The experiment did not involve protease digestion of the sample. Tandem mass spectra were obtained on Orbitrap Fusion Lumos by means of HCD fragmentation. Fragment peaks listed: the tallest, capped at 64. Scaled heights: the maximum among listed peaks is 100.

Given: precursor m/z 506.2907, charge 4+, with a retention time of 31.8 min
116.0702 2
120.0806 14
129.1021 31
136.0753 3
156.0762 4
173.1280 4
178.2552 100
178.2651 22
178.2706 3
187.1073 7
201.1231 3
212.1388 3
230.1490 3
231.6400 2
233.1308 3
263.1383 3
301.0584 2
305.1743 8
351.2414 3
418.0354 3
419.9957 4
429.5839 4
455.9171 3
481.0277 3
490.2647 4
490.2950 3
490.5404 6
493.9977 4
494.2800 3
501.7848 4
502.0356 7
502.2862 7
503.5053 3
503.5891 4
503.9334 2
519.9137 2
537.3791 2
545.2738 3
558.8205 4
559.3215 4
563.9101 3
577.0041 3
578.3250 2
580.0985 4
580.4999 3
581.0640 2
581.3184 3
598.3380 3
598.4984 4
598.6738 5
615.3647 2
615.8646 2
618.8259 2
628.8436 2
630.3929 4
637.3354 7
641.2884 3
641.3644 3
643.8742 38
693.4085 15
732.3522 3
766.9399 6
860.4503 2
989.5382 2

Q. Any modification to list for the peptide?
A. Yes, the peptide carries oxidation on M3.

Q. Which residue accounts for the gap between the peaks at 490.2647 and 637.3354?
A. Observed difference: 147.0707. Matching residue: phenylalanine (F). Residue mass: 147.0684.

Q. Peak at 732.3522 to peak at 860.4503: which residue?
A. Gap: 128.0981 | Match: lysine (K) | Residue mass: 128.0950

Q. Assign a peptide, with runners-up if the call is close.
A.
1) TKM(+15.99)IFVGIKKKEERADL - 98%

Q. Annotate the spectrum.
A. imm F (120.0806), b2-H2O (212.1388), b2 (230.1490), y11³⁺ (429.5839), y16⁴⁺ (481.0277), b4 (490.2647), prec-H2O⁴⁺ (501.7848), prec-NH3⁴⁺ (502.0356), prec-NH3⁴⁺ isotope (502.2862), y9²⁺ (558.8205), y9²⁺ isotope (559.3215), y15³⁺ (598.3380), y15³⁺ isotope (598.6738), y10²⁺ (615.3647), y10²⁺ isotope (615.8646), b5 (637.3354), y11²⁺ (643.8742), y12²⁺ (693.4085), y6 (732.3522), y13²⁺ (766.9399), y7 (860.4503)